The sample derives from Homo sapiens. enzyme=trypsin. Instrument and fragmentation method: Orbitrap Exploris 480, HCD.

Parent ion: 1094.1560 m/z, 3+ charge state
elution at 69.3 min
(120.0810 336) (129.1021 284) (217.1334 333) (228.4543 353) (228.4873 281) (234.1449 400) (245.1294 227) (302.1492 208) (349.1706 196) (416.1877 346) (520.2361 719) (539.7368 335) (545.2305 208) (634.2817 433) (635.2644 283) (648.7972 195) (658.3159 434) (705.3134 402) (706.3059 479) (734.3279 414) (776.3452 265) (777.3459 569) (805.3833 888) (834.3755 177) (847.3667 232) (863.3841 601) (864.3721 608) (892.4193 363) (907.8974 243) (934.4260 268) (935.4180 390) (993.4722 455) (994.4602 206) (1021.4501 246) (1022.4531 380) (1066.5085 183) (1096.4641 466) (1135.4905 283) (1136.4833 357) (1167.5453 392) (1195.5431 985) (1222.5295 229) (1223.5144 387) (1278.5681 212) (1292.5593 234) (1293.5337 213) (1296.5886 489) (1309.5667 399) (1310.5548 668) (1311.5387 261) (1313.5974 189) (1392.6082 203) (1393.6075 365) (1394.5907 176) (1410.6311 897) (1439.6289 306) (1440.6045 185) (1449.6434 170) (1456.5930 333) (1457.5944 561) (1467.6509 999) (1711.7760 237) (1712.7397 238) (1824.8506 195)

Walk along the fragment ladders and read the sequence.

At charge 3+, a precursor m/z of 1094.1560 gives a neutral mass of 3279.446 Da.

The y ladder begins at 19.018 (water plus a proton) and is read from the C-terminus:
y2 234.1449: +215.1271 = a gap that fits K + S (order open)
y3 349.1706: +115.0257 = D
y5 520.2361: +171.0655 = a gap that fits G + N (order open)
y6 634.2817: +114.0456 = N
y7 705.3134: +71.0317 = A
y8 776.3452: +71.0318 = A
y9 863.3841: +87.0389 = S
y10 934.4260: +71.0419 = A
y11 1021.4501: +87.0241 = S
y12 1135.4905: +114.0404 = N
y13 1222.5295: +87.0390 = S
y14 1309.5667: +87.0372 = S
y15 1456.5930: +147.0263 = M(+15.99)
The gap from the last y ion to the whole peptide (MH+) is 1823.86, which corresponds to a gap (residues unknown)

b ladder as read from the N-terminus, with a proton (1.007) as the base:
b 416.1877: +415.1804 = a gap (residues unknown)
b 545.2305: +129.0428 = E
b 658.3159: +113.0854 = L/I
b 805.3833: +147.0674 = F
b 892.4193: +87.0360 = S
b 993.4722: +101.0529 = T
b 1096.4641: +102.9919 = C
b 1195.5431: +99.0790 = V
b 1296.5886: +101.0455 = T
b 1410.6311: +114.0425 = N
b 1467.6509: +57.0198 = G
b 1711.7760: +244.1251 = a gap that fits F + P, or L/I + M (order open)
b 1824.8506: +113.0746 = L/I

Combined: (415.1804 Da)ELFSTCVTNG(244.1251 Da)LM[Oxidation]SSNSASAAN(171.0655 Da)D(215.1271 Da). These steps give only the mass of each gap. Leu and Ile weigh the same, so both are written L.

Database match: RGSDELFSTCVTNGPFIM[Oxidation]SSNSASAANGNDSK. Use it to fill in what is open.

415.1804: RGSD, 415.182 by calculation
244.1251: PF, 244.121 by calculation
171.0655: GN, 171.064 by calculation
215.1271: SK, 215.127 by calculation
The peptide's calculated mass is 3279.441 Da.

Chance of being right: 0.99
Fragment annotation: b14 at 1467.6509, b11 at 1195.5431, b13 at 1410.6311, b7 at 805.3833, y5 at 520.2361, y9 at 863.3841, y15 13C at 1457.5944, b12 at 1296.5886, b10 at 1096.4641, b9 at 993.4722, b6 at 658.3159, y6 at 634.2817, b14^2 at 734.3279, y7 at 705.3134, y2 at 234.1449, y14 at 1309.5667, a11 at 1167.5453, b13-NH3 at 1393.6075, b8 at 892.4193, b4 at 416.1877, imm(F) at 120.0810, b10-H2O^2 at 539.7368, y15 at 1456.5930, int PF-CO at 217.1334, y1-H2O at 129.1021, y12 at 1135.4905, y10 at 934.4260, y8 at 776.3452, y11 at 1021.4501, b16 at 1711.7760, y13 at 1222.5295, int PF at 245.1294, b12-H2O at 1278.5681, b5 at 545.2305, int GPF at 302.1492, b13-H2O at 1392.6082, y3 at 349.1706, b12^2 at 648.7972, b17 at 1824.8506, b14-H2O at 1449.6434